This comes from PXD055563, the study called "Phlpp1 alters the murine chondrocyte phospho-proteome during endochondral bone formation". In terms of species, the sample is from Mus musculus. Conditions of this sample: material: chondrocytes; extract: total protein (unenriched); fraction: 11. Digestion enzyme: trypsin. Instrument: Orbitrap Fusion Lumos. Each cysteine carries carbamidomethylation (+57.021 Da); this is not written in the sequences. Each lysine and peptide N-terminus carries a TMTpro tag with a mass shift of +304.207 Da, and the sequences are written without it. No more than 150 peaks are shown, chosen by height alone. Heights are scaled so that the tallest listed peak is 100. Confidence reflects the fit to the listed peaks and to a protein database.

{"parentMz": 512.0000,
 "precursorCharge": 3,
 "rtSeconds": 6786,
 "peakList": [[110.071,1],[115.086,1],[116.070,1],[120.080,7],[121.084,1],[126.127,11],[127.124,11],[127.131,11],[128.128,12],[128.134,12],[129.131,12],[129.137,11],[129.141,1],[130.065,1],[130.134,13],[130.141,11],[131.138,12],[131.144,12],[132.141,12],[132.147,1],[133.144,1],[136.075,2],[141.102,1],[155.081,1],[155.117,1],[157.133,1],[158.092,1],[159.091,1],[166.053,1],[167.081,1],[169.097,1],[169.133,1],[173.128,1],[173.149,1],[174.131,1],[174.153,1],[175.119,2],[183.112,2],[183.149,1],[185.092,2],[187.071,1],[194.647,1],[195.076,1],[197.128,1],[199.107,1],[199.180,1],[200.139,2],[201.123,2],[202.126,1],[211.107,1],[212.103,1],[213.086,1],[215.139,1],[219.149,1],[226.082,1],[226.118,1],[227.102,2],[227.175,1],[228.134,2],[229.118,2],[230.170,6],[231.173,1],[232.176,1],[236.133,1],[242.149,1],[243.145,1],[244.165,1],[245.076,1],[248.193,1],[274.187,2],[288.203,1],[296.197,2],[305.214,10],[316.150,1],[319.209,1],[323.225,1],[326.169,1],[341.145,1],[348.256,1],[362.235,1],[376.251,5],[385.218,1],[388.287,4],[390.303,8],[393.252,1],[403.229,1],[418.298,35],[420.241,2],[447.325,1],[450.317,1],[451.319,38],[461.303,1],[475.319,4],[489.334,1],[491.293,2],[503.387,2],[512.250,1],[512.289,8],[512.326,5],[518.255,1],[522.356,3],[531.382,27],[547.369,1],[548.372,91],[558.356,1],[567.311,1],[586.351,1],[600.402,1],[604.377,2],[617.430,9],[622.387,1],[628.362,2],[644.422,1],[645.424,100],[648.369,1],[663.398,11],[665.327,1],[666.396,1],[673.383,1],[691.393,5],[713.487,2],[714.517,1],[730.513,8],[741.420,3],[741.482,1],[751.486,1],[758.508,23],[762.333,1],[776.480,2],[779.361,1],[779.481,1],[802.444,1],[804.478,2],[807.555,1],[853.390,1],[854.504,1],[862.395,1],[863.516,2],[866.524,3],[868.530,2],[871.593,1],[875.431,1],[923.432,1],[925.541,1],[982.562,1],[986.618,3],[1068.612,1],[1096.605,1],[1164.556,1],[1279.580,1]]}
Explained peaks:
  451.32 y1
  548.37 y2
  663.40 y3
  776.48 y4
  418.30 b1
  531.38 b2
  645.42 b3
  758.51 b4
  871.59 b5
  986.62 b6
  741.48 b4-NH3
  390.30 a1
  503.39 a2
  617.43 a3
  730.51 a4
  185.09 internal DP-CO
  199.18 internal IL-CO
  200.14 internal LN-CO
  201.12 internal LD-CO
  213.09 internal DP
  227.18 internal IL
  228.13 internal LN
  229.12 internal LD
  326.17 internal LDP
  305.21 intact tag
  126.13 tag reporter
  127.12 tag reporter
  127.13 tag reporter
  128.13 tag reporter
  128.13 tag reporter
  129.13 tag reporter
  129.14 tag reporter
  129.14 tag reporter
  130.13 tag reporter
  130.14 tag reporter
  131.14 tag reporter
  131.14 tag reporter
  132.14 tag reporter
  132.15 tag reporter
  133.14 tag reporter
  202.13 internal LD-CO isotope
Peptide: LLNILDPK (prob. 99%)
Formula: C59[13C]14H126N12[15N]4O18; Bonds covered: 7 of 7; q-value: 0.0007; Source protein: CTD small phosphatase-like protein 2 (Ctdspl2, Q8BG15); Protein positions: 358-365; Organism: Mus musculus; Observed mass: 1532.978 Da; Stretches of unproven order: none